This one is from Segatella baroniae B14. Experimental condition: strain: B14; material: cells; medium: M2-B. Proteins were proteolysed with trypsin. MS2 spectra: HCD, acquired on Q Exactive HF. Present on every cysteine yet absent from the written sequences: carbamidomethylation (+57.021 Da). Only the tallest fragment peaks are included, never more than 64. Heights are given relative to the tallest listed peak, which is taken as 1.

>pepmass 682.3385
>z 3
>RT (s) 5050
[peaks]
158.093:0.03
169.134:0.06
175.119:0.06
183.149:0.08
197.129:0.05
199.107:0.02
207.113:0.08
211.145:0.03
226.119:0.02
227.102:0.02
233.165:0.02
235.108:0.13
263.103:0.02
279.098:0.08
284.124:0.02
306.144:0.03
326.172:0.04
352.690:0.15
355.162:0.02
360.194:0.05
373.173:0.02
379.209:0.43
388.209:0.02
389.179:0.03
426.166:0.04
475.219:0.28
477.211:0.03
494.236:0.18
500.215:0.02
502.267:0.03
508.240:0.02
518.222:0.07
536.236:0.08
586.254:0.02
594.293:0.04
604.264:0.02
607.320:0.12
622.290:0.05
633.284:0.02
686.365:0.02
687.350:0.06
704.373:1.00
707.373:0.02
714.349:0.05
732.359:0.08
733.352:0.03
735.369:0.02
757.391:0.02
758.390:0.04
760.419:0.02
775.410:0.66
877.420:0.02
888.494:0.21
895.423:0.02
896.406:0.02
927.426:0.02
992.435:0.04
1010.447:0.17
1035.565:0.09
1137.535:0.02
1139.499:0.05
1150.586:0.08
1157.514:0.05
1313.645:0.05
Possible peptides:
* YAATEPVYDFIAPIDGFR [0.99]
Modified residues: none
Elemental formula: C97H137N21O28
Calculated mass: 2043.9942 Da
Precursor mass error: -0.3 ppm
Matched intensity: 93%
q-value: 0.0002
Species: Segatella baroniae
Precursor neutral mass: 2043.994 Da
Stretches of unproven order: Y1-A2, T4-E5, G16-F17
Marked peaks:
158.093  y1-NH3
169.134  internal-PV-CO
175.119  y1
183.149  internal-PI-CO
197.129  internal-PV
199.107  internal-EP-CO
207.113  a2
211.145  internal-PI
227.102  internal-EP
235.108  b2
263.103  internal-DF
279.098  internal-YD
306.144  b3
326.172  internal-EPV
352.690  y6 2+
360.194  internal-PVY
373.173  internal-AATE
379.209  y3
388.209  y7 2+
389.179  b4-H2O
426.166  internal-YDF
475.219  internal-PVYD
477.211  y4-NH3
494.236  y4
508.240  a5
518.222  b5-H2O
536.236  b5
607.320  y5
622.290  internal-PVYDF
633.284  b6
686.365  y6-H2O
687.350  y6-NH3
704.373  y6
714.349  b7-H2O
732.359  b7
735.369  internal-PVYDFI
758.390  y7-NH3
775.410  y7
888.494  y8
895.423  b8
992.435  b9-H2O
1010.447  b9
1035.565  y9
1139.499  b10-H2O
1150.586  y10
1157.514  b10
1313.645  y11